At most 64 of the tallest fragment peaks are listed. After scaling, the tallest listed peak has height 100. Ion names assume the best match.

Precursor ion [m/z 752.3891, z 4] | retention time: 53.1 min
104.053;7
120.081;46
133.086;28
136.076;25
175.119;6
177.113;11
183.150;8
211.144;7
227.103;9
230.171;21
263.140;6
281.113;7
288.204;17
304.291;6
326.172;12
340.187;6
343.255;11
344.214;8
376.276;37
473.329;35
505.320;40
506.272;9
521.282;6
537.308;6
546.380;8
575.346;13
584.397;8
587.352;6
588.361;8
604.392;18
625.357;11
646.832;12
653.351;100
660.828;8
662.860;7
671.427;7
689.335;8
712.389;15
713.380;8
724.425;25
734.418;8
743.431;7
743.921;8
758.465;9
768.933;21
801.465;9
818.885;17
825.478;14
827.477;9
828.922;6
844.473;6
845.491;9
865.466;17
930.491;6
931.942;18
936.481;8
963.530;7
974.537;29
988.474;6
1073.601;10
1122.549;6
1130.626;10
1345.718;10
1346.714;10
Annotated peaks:
* 376.276 = y1 +K[+229.1629]
* 505.320 = y2 +E
* 604.392 = y3 +V
* 865.466 = y5 +NM[+15.9949]
* 343.255 = b1 +[+229.1629]-I
* 584.397 = b3 +LQ
* 671.427 = b4 +S
* 758.465 = b5 +S
* 845.491 = b6 +S
* 974.537 = b7 +E
* 1073.601 = b8 +V
* 1130.626 = b9 +G
* 587.352 = y3-NH3
* 801.465 = y5-CH4SO
* 827.477 = b6-H2O
* 104.053 = immonium M
* 120.081 = immonium F
* 136.076 = immonium Y
* 230.171 = whole tag
Likeliest peptide: [+229.1629]-ILQSSSEVGYDAMLGDFVNM[+15.9949]VEK[+229.1629]
Reliability: almost certain, 98%
Modifications: a TMT 6/10/11-plex tag on the N-terminus, oxidation on M20 and a TMT 6/10/11-plex tag on K23; Chemical formula: C126[13C]8H214N28[15N]2O43S2; Calculated mass: 3005.5132 Da; Error: +4.7 ppm; Explained intensity: 37%; Neutral mass: 3005.527 Da; Order taken from the database: L2-Q3, Y10-V18, N19-M20

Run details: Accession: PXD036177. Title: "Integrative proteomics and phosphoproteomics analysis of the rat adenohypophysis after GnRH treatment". The sample is from Rattus norvegicus. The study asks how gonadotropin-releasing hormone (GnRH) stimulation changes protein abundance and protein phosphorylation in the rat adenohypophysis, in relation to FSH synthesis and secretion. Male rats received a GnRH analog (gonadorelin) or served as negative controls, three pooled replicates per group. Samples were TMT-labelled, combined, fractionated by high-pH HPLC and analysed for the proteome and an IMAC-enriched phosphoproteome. Sample details: material: adenohypophysis; multiplexed conditions: negative control and GnRH (gonadorelin) treated. For digestion, trypsin was used. The mass spectrometer used was Q Exactive HF, with HCD as the fragmentation method.